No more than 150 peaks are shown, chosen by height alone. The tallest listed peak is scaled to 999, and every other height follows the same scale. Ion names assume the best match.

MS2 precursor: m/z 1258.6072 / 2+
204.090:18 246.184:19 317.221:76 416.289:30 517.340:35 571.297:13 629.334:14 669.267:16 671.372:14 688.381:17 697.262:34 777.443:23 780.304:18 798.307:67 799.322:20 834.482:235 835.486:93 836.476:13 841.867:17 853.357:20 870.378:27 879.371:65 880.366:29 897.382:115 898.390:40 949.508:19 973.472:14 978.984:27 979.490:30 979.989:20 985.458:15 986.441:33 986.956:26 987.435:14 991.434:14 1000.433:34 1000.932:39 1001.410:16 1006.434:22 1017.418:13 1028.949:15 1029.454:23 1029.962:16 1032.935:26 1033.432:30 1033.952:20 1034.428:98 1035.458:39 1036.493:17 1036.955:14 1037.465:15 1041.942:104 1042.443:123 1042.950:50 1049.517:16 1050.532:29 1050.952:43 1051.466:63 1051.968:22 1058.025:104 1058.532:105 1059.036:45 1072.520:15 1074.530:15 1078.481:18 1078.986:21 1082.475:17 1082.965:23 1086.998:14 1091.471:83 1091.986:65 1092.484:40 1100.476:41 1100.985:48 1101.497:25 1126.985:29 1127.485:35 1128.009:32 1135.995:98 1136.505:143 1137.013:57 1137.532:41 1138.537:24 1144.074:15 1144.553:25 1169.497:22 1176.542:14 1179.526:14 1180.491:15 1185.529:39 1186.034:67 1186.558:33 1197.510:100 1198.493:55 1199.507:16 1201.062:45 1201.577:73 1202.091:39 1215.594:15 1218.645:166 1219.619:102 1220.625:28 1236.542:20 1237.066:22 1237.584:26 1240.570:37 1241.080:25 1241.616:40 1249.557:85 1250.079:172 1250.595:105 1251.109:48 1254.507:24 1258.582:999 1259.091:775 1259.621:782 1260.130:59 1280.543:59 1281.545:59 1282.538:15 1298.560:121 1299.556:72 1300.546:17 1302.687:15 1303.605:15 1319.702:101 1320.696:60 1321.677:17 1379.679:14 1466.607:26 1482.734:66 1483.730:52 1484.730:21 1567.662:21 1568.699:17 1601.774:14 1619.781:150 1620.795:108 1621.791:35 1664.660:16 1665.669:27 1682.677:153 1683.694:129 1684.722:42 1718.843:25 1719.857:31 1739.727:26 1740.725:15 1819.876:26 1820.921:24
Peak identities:
ion	m/z
y2	246.184
y3	317.221
y4	416.289
y5	517.340
y7	777.443
y8	834.482
y9	949.508
y10	1050.532
y12	1218.645
y13	1319.702
y14	1482.734
y15	1619.781
y16	1718.843
y18 2+	978.984
y20 2+	1058.025
y22 2+	1144.074
y23 2+	1201.062
b7	697.262
b8	798.307
b9	897.382
b10	1034.428
b11	1197.510
b12	1298.560
b14	1466.607
b15	1567.662
b16	1682.677
b16 2+	841.867
b17	1739.727
b17 2+	870.378
b19 2+	1000.433
b20 2+	1050.952
b21 2+	1100.476
b22 2+	1135.995
b23 2+	1185.529
y13-NH3	1302.687
y15-H2O	1601.774
y20-NH3 2+	1049.517
b8-H2O	780.304
b9-H2O	879.371
b10-NH3	1017.418
b11-NH3	1180.491
b12-H2O	1280.543
b16-NH3	1665.669
b19-H2O 2+	991.434
b20-H2O 2+	1041.942
b21-H2O 2+	1091.471
b21-NH3 2+	1091.986
b22-H2O 2+	1126.985
b23-H2O 2+	1176.542
a7	669.267
a10	1006.434
a11	1169.497
parent-NH3 2+	1250.079
y8 iso1	835.486
b9-H2O iso1	880.366
b9 iso1	898.390
y18 2+ iso1	979.490
y18 2+ iso2	979.989
b19 2+ iso1	1000.932
b20-H2O 2+ iso1	1042.443
b20-H2O 2+ iso2	1042.950
y20 2+ iso1	1058.532
y20 2+ iso2	1059.036
b21-NH3 2+ iso1	1092.484
b21 2+ iso1	1100.985
b22-H2O 2+ iso1	1127.485
b22 2+ iso1	1136.505
b22 2+ iso2	1137.013
b23 2+ iso1	1186.034
b12-H2O iso1	1281.545
b12-H2O iso2	1282.538
b12 iso1	1299.556
y13 iso1	1320.696
y14 iso1	1483.730
y14 iso2	1484.730
y15 iso1	1620.795
y15 iso2	1621.791
b16 iso1	1683.694
y16 iso1	1719.857
b17 iso1	1740.725
Call: DNGDGTHTVHYTPATDGPYTVAVK [99%]
Modifications: none
Chemical formula: C109H162N30O39
Theoretical neutral mass: 2515.1615 Da
Error: +15.2 ppm
Intensity explained: 51%
Backbone bonds with an ion: 19 of 23
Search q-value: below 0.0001
Source protein: Filamin-C (FLNC, Q14315)
Species: Homo sapiens
Neutral mass: 2515.200 Da

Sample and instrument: Derived from Homo sapiens. Conditions of this sample: strain: HK-2; material: cells. The proteins had been digested by trypsin. These are HCD spectra acquired on Q Exactive.